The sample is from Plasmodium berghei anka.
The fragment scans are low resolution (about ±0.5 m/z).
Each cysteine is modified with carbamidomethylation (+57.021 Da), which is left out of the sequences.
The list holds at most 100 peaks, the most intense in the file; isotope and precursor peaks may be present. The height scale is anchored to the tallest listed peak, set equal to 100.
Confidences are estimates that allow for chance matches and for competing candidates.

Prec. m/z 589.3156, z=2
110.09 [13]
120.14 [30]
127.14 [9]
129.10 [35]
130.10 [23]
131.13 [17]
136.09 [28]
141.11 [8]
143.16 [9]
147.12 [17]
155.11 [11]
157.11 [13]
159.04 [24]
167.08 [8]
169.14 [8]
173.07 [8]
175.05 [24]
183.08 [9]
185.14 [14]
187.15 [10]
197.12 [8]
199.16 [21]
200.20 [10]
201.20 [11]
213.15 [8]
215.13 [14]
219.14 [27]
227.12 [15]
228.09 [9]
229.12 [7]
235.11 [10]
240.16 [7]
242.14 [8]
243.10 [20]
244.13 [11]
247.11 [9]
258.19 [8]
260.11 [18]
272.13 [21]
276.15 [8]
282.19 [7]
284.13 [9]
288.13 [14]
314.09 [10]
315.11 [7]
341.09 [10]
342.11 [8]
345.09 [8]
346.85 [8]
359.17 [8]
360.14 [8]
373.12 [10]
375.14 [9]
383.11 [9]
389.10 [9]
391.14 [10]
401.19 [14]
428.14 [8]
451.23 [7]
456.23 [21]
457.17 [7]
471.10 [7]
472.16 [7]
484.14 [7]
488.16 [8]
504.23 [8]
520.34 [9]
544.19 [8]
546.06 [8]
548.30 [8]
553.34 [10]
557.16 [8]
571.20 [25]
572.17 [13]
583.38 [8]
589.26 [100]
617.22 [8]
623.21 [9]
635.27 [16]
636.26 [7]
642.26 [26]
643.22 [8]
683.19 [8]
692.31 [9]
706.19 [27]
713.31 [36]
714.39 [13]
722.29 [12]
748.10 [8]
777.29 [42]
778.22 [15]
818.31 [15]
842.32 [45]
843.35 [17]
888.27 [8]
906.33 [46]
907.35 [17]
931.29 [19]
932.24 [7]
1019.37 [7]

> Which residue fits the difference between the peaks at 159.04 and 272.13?
The step is 113.09; leucine or isoleucine (L/I) has residue mass 113.08 and matches it.

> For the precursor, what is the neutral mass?
Evaluating 2 × (m/z − 1.00728) gives 1176.617 Da.

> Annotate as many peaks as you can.
175.05: y1, 288.13: y2, 548.30: y4, 635.27: y5, 706.19: y6, 906.33: y8, 1019.37: y9, 159.04: b2, 272.13: b3, 383.11: b4-H2O, 373.12: a4, 401.19: b4 or y3, 777.29: y7 or b8, 636.26: y5 13C, 907.35: y8 13C

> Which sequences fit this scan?
SAIEAASM[Oxidation]ILR
Certainty: confident
Could also be: none in contention

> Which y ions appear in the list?
y1, y2, y4, y5, y6, y8 and y9.

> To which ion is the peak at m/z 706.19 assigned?
m/z 706.19 is assigned as y6, that is, the last 6 residues (ASMILR), charge 1+.